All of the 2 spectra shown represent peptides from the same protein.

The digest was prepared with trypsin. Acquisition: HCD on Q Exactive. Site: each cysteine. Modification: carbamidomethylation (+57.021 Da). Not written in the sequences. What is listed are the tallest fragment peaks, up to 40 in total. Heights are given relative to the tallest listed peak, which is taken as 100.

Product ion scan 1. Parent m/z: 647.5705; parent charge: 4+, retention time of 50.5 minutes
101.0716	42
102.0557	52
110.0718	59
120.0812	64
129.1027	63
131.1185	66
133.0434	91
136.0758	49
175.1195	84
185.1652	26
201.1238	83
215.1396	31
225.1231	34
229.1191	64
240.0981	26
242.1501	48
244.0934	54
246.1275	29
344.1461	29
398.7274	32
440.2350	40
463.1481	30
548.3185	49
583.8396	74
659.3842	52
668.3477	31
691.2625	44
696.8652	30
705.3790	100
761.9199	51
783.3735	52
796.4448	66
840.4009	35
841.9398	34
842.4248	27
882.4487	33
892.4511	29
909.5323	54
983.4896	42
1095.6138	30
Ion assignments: 175.12 y_1, 659.38 y_5, 796.44 y_6, 398.73 y_6 2+, 909.53 y_7, 548.32 y_9 2+, 583.84 y_10 2+, 705.38 y_12 2+, 761.92 y_13 2+, 841.94 y_14 2+, 892.45 y_15 2+, 229.12 b_2, 344.15 b_3, 691.26 b_6, 696.87 y_12-NH3 2+, 201.12 a_2, 215.14 int. LT, 244.09 int. NE, 463.15 int. EDM(ox)A, 102.06 Imm-E, 110.07 Imm-H, 133.04 Imm-C(cam)
Peptide call: VEDM(ox)AELTCLNEASVLHNLKER - 0.99

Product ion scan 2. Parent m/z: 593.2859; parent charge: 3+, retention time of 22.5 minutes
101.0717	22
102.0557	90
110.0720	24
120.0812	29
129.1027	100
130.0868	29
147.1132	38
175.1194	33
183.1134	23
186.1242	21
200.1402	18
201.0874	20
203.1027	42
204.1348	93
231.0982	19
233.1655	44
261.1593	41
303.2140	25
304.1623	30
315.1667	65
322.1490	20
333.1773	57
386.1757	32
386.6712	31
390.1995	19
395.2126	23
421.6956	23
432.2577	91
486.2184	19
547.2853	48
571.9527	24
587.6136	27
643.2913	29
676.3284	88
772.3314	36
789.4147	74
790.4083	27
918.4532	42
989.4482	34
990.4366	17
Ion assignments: 147.11 y_1, 303.21 y_2, 432.26 y_3, 547.29 y_4, 676.33 y_5, 789.41 y_6, 395.21 y_6 2+, 918.45 y_7, 989.45 b_8, 129.10 y_1-H2O, 130.09 y_1-NH3, 643.29 b_5-NH3, 322.15 b_5-NH3 2+, 772.33 b_6-NH3, 386.18 b_6-H2O 2+, 386.67 b_6-NH3 2+, 421.70 b_7-H2O 2+, 486.22 b_8-H2O 2+, 101.07 a_1, 200.14 a_2, 571.95 p-CH4SO 3+, 587.61 p-NH3 3+, 201.09 int. EA, 102.06 Imm-E
Peptide call: QVREM(ox)EAELEDERK - 0.99

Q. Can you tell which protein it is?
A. Myosin-9 (MYH9, P35579, Homo sapiens).